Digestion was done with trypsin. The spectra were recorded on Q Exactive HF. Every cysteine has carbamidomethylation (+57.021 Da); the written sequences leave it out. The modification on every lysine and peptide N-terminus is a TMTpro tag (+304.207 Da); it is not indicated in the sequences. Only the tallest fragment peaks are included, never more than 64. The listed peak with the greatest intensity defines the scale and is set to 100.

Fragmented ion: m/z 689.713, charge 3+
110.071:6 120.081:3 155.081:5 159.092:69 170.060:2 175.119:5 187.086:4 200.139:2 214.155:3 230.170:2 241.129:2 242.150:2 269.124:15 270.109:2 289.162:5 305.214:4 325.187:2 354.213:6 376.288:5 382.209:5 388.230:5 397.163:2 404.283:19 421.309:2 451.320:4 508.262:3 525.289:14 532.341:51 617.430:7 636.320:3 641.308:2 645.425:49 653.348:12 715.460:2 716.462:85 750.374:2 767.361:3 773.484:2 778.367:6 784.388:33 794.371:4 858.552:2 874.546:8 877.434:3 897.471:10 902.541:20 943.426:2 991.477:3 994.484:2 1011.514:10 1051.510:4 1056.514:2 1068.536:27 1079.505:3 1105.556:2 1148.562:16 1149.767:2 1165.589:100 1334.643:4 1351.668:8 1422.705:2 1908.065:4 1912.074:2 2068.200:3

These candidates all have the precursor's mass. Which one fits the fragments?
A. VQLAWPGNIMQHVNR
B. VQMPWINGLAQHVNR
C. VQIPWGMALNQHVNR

Answer: A
Ion types: b and y; matched: 17 for A, 7 for B and 9 for C.

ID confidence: near certain
Peak labels: H immonium 110.071; int(PG) 155.081; W immonium 159.092; y1 175.119; int(QL-CO) 214.155; int(QL) 242.150; int(PGN) 269.124; y2 289.162; intact tag 305.214; a1 376.288; int(PGNI) 382.209; y3 388.230; int(MQH) 397.163; b1 404.283; y4-NH3 508.262; y4 525.289; b2 532.341; a3 617.430; y5-NH3 636.320; int(PGNIMQ) 641.308; b3 645.425; y5 653.348; b4 716.462; y6-NH3 767.361; y6 784.388; a5 874.546; y7 897.471; b5 902.541; y8-NH3 994.484; y8 1011.514; y9-NH3 1051.510; y9 1068.536; y10-NH3 1148.562; y10 1165.589; y11-NH3 1334.643; y11 1351.668; y12 1422.705